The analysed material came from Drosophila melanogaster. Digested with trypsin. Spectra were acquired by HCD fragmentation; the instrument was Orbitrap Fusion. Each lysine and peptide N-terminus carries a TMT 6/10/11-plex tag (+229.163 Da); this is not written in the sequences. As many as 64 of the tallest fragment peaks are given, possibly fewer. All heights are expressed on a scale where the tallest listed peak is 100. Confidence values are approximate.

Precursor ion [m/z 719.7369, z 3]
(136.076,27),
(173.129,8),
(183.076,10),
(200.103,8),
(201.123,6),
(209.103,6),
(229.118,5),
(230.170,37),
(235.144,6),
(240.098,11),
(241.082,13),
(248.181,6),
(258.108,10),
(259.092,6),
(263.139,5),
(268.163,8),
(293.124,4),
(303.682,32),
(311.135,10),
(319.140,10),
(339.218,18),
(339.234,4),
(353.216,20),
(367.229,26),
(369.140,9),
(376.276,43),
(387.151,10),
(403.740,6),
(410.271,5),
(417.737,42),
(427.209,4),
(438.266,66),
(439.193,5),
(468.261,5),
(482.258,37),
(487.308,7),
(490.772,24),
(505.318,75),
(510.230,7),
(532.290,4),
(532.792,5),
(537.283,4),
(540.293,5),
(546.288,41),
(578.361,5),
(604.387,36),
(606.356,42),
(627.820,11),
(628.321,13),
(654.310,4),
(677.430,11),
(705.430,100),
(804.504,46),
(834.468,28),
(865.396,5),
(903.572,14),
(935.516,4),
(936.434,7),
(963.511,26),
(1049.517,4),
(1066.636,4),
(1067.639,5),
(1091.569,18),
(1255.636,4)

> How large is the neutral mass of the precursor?
Evaluating 3 × (m/z − 1.00728) gives 2156.189 Da.

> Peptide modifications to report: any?
Nope.

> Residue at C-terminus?
It is lysine (K).

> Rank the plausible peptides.
HAPAVEEQYVVTVEK
P(correct): 0.98
Alternatives: none close

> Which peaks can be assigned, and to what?
136.08 is imm Y, 173.13 is int(VT-CO), 201.12 is int(VT), 229.12 is int(VE), 230.17 is cleaved tag, 235.14 is int(YV-CO), 240.10 is int(EQ-H2O), 241.08 is int(EE-H2O), 258.11 is int(EQ), 259.09 is int(EE), 263.14 is int(YV), 268.16 is b3++, 303.68 is b4++, 339.23 is a1, 353.22 is b5++, 367.23 is b1, 369.14 is int(EEQ-H2O), 376.28 is y1, 387.15 is int(EEQ), 410.27 is a2, 417.74 is b6++, 438.27 is b2, 482.26 is b7++, 487.31 is y2-H2O, 505.32 is y2, 537.28 is b8-H2O++, 546.29 is b8++, 578.36 is a4, 604.39 is y3, 606.36 is b4, 627.82 is b9++, 628.32 is b9++ isotope, 654.31 is int(PAVEEQ), 677.43 is a5, 705.43 is b5, 804.50 is y5, 834.47 is b6, 903.57 is y6, 935.52 is a7, 963.51 is b7, 1066.64 is y7, 1067.64 is y7 isotope, 1091.57 is b8

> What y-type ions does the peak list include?
y1, y2, y3, y5, y6 and y7.

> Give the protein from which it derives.
CAP, isoform R (CAP, Q966V0), residues 865 to 879.

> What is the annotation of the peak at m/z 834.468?
m/z 834.468 corresponds to b6, i.e. the first 6 residues (HAPAVE), charge 1+.

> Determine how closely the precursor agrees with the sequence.
Theoretical m/z 719.7367; mass error +0.3 ppm.